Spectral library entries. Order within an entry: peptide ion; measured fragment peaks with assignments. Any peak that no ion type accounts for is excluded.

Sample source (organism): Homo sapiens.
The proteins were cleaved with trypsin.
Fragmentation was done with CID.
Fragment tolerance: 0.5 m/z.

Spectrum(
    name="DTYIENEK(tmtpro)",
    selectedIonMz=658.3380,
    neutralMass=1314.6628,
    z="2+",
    ions=[
    (362.16,19.1,"b3-H2O"),
    (380.15,17.2,"b3"),
    (451.38,100.0,"y1"),
    (452.34,15.8,"y1 13C"),
    (468.78,7.9,"y5(2+)"),
    (493.28,29.5,"b4"),
    (494.32,7.3,"b4 13C"),
    (550.32,24.9,"y6(2+)"),
    (580.39,32.5,"y2"),
    (581.34,6.5,"y2 13C"),
    (622.34,31.0,"b5"),
    (623.33,7.5,"b5 13C"),
    (649.33,28.2,"precursor-H2O(2+)"),
    (694.45,49.1,"y3"),
    (695.51,7.2,"y3 13C"),
    (719.35,9.4,"b6-NH3"),
    (736.36,10.4,"b6"),
    (806.44,6.6,"y4-NH3"),
    (823.46,66.5,"y4"),
    (824.38,12.0,"y4 13C"),
    (848.34,31.3,"b7-NH3"),
    (849.35,5.7,"b7-NH3 13C"),
    (865.40,38.8,"b7"),
    (866.32,8.9,"b7 13C"),
    (936.63,18.0,"y5")
]
)
Match confidence: 99%